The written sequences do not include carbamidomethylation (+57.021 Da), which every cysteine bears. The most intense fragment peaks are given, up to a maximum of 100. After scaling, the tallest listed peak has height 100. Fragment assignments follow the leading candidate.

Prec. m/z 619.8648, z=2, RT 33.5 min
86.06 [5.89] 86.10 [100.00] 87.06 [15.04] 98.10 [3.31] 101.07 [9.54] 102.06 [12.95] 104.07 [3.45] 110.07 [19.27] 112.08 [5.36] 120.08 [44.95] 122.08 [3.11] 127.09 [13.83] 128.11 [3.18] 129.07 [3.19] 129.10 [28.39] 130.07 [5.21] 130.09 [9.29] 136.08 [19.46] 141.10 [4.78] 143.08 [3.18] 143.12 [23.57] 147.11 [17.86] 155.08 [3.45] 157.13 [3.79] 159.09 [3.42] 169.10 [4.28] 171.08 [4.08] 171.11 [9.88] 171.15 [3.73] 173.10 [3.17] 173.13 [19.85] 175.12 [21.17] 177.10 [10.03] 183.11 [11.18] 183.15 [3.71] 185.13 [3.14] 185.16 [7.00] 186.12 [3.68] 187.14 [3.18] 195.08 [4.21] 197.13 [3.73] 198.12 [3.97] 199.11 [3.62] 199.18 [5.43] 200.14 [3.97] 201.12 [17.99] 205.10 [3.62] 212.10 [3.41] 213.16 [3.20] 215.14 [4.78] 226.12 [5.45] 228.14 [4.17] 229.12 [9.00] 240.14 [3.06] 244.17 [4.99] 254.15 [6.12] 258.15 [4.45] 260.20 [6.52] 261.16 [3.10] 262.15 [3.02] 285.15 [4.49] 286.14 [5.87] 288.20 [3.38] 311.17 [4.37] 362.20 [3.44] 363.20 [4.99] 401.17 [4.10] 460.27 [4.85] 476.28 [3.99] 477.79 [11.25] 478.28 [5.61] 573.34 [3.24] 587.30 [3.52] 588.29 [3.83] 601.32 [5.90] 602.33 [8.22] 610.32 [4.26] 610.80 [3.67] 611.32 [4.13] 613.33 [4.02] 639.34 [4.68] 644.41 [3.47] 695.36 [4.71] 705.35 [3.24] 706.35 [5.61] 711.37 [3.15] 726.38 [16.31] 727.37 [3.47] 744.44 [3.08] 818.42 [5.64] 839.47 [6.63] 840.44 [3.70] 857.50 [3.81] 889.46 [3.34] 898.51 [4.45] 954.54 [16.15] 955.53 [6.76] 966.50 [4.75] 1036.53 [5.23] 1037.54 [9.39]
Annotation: 147.11 (y1 +K), 260.20 (y2 +I), 460.27 (y4 +AE), 644.41 (y6 +AI), 857.50 (y8 +GK(+27.99)), 477.79 (y9²⁺ +P), 171.11 (b2 +GL), 285.15 (b3 +N), 129.10 (y1-H2O), 130.09 (y1-NH3), 143.12 (a2), 311.17 (internal-PGK(+27.99)), 86.10 (imm(L/I)), 87.06 (imm(N)), 102.06 (imm(E))
Possible peptides:
1. GLNPGK(+27.99)AIAEIK, probability 0.60

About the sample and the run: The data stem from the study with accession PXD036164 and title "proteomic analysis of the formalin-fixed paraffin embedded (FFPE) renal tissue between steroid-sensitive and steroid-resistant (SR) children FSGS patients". Source species: Homo sapiens. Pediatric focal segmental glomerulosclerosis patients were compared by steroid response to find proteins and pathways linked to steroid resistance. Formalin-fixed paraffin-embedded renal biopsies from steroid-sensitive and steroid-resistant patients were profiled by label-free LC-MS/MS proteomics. The sample: material: kidney biopsy, formalin-fixed paraffin-embedded; clinical group: focal segmental glomerulosclerosis (children). Protein digestion was performed with trypsin. The measurements used Q Exactive HF as the mass spectrometer and HCD for fragmentation.